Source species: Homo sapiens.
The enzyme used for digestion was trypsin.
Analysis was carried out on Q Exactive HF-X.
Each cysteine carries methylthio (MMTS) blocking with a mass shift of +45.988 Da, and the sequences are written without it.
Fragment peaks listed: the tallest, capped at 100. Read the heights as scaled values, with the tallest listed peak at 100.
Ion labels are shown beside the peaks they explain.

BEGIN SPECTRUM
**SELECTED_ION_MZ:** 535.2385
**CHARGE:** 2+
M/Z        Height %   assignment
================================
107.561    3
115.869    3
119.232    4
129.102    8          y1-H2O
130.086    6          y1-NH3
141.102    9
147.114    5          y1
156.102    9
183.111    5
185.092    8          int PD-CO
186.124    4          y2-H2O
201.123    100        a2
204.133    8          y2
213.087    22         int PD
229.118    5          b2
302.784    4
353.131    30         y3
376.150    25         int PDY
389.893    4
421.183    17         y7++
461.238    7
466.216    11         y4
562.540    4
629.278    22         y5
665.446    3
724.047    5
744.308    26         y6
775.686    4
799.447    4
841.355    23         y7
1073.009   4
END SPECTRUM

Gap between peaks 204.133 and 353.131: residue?
Observed 148.998, residue mass 148.997, matched to cysteine (C) with methylthio (MMTS) blocking.

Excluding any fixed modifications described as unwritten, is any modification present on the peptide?
Modifications to report: none.

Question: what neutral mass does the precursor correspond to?
It is 1068.462 Da, since (m/z − 1.00728) × 2 gives that value.

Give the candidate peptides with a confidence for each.
DIPDYLCGK, probability 99%

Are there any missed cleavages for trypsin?
There are none.

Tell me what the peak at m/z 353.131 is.
The peak at m/z 353.131 comes from y3, that is, the last 3 residues (CGK), charge 1+.

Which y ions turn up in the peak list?
y1, y2, y3, y4, y5, y6 and y7.